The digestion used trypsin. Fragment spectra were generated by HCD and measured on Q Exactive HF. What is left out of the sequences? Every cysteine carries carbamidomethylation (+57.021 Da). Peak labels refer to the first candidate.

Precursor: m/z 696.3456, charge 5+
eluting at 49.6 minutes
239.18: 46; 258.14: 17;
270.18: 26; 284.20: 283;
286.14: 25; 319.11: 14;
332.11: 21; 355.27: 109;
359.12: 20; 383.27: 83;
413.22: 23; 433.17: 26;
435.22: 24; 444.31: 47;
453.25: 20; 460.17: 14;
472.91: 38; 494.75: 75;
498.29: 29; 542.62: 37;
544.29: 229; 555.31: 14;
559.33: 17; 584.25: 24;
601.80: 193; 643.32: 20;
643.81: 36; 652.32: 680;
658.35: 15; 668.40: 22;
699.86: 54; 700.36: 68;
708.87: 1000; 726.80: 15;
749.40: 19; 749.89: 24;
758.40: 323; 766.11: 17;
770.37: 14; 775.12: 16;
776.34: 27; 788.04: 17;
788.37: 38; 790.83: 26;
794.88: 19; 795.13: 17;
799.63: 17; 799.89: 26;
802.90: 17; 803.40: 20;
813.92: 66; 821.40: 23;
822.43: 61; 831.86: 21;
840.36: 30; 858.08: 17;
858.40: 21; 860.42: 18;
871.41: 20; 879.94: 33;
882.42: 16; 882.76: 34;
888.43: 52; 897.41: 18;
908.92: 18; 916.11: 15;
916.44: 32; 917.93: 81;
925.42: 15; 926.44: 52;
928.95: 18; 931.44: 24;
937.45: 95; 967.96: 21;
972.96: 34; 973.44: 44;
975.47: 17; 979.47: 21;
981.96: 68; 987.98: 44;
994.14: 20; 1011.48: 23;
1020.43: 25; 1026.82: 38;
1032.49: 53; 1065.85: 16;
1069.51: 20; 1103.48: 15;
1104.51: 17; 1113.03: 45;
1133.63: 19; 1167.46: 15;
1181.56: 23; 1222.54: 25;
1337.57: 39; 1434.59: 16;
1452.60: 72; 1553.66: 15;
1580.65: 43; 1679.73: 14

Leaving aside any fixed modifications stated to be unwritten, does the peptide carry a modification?
Yes. Modification list: deamidation on N5, oxidation on M8 and deamidation on N16.

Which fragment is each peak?
m/z 444.31: y3 +LRR
m/z 559.33: y4 +D
m/z 413.22: y6²⁺ +HE
m/z 494.75: y7²⁺ +Y
m/z 544.29: y8²⁺ +V
m/z 601.80: y9²⁺ +D
m/z 652.32: y10²⁺ +T
m/z 435.22: y10³⁺
m/z 708.87: y11²⁺ +L
m/z 472.91: y11³⁺
m/z 758.40: y12²⁺ +V
m/z 822.43: y13²⁺ +Q
m/z 879.94: y14²⁺ +D
m/z 937.45: y15²⁺ +N[Deamidated]
m/z 987.98: y16²⁺ +T
m/z 1069.51: y17²⁺ +Y
m/z 1113.03: y18²⁺ +S
m/z 1181.56: y19²⁺ +H
m/z 788.04: y19³⁺
m/z 888.43: y22³⁺ +TTV
m/z 994.14: y25³⁺ +GLM[Oxidation]
m/z 1032.49: y26³⁺ +N[Deamidated]
m/z 284.20: b3 +LGL
m/z 383.27: b4 +V
m/z 498.29: b5 +N[Deamidated]
m/z 555.31: b6 +G
m/z 668.40: b7 +L
m/z 802.90: b15²⁺
m/z 860.42: b16²⁺ +N[Deamidated]
m/z 917.93: b17²⁺ +D
m/z 981.96: b18²⁺ +Q
m/z 643.32: y10-H2O²⁺
m/z 643.81: y10-NH3²⁺
m/z 699.86: y11-H2O²⁺
m/z 700.36: y11-NH3²⁺
m/z 749.40: y12-H2O²⁺
m/z 813.92: y13-NH3²⁺
m/z 928.95: y15-NH3²⁺
m/z 979.47: y16-NH3²⁺
m/z 1104.51: y18-NH3²⁺
m/z 908.92: b17-H2O²⁺
m/z 972.96: b18-H2O²⁺
m/z 973.44: b18-NH3²⁺
m/z 355.27: a4
m/z 270.18: int(GLV)
m/z 286.14: int(N[Deamidated]GL)
m/z 332.11: int(TN[Deamidated]D)
m/z 359.12: int(N[Deamidated]DQ)
m/z 433.17: int(N[Deamidated]GLM[Oxidation])
m/z 460.17: int(TN[Deamidated]DQ)
m/z 749.89: y12-H2O²⁺+i
m/z 788.37: y19³⁺+i
m/z 803.40: b15²⁺+i

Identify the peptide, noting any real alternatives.
LGLVN[Deamidated]GLM[Oxidation]TTVHSYTN[Deamidated]DQVLTDVYHEDLRR
Conf.: 0.98
Could also be: none found

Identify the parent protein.
Glyceraldehyde-3-phosphate dehydrogenase, chromosomal (cbbGC, P50321), residues 171 to 200.

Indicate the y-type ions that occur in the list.
y3, y4, y6, y7, y8, y9, y10, y11, y12, y13, y14, y15, y16, y17, y18, y19, y22, y25 and y26.

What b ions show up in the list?
b3, b4, b5, b6, b7, b15, b16, b17 and b18.